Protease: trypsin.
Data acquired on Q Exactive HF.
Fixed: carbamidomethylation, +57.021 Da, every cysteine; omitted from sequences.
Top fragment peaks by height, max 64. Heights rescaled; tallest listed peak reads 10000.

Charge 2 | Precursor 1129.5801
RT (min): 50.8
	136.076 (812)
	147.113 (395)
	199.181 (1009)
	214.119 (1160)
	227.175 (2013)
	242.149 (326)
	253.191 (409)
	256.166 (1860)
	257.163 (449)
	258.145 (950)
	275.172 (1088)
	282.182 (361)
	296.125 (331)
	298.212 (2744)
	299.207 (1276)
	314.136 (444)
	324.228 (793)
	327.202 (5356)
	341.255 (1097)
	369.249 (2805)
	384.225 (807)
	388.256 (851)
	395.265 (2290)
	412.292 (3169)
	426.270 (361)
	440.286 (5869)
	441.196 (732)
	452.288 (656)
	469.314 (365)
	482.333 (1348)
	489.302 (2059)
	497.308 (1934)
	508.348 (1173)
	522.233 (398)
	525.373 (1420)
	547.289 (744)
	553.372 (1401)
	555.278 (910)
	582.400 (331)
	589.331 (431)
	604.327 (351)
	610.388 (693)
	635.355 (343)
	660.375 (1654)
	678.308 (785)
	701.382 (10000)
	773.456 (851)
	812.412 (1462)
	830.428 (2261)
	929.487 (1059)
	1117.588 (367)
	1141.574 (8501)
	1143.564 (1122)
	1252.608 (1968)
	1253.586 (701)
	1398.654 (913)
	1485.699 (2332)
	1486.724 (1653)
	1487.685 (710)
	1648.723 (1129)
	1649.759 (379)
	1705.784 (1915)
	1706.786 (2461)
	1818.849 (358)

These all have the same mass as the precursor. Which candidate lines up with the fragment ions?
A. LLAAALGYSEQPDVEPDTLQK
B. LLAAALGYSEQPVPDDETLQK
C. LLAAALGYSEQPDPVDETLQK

Option A.

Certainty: very high, 99%
Peak identities:
701.382	y6
1141.574	y10
440.286	b5
327.202	internal LAAA
412.292	a5
369.249	b4
298.212	b3
1706.786	y15+i
1485.699	y13
830.428	y7
489.302	y4
227.175	b2
1252.608	y11-NH3
1705.784	y15
256.166	internal LAA
812.412	y7-H2O
525.373	a6
553.372	b6
214.119	internal AAA
341.255	a4
275.172	y2
929.487	y8
199.181	a2
258.145	y2-NH3
1398.654	y12
555.278	internal PDTLQ
388.256	y3
773.456	b8
136.076	imm(Y)
441.196	internal PDVE
610.388	b7
257.163	y2-H2O
314.136	internal PDT
147.113	y1
1117.588	b11
604.327	y5
296.125	internal PDT-H2O
582.400	a7
242.149	internal LQ